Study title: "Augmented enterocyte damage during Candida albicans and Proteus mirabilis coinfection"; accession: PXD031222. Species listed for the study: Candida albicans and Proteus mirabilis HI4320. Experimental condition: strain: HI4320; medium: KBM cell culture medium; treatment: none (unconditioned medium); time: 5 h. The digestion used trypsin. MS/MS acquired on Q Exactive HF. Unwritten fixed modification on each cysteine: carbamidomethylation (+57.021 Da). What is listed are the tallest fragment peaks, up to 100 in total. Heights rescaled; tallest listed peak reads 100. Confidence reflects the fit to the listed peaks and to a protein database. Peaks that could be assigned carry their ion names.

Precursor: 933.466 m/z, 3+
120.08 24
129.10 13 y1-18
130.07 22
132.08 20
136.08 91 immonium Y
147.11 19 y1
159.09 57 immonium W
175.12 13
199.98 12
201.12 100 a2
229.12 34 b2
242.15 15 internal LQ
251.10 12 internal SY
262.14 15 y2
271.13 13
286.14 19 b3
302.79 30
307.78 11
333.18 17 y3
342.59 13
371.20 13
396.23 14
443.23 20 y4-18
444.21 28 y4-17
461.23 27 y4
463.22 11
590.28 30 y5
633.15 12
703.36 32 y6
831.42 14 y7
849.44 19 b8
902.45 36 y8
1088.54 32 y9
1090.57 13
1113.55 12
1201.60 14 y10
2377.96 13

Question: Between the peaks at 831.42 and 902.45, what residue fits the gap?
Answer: Spacing 71.03 -> alanine (A), residue mass 71.04.

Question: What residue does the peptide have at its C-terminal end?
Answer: The residue is lysine (K).

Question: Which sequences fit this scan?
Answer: DIGSSYLLSDLQAAYLWAQLEQADK
Conf.: confident

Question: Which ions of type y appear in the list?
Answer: y1, y2, y3, y4, y5, y6, y7, y8, y9 and y10.

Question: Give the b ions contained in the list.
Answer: b2, b3 and b8.

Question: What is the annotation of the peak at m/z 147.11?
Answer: m/z 147.11 represents y1, namely the last residue (K), charge 1+.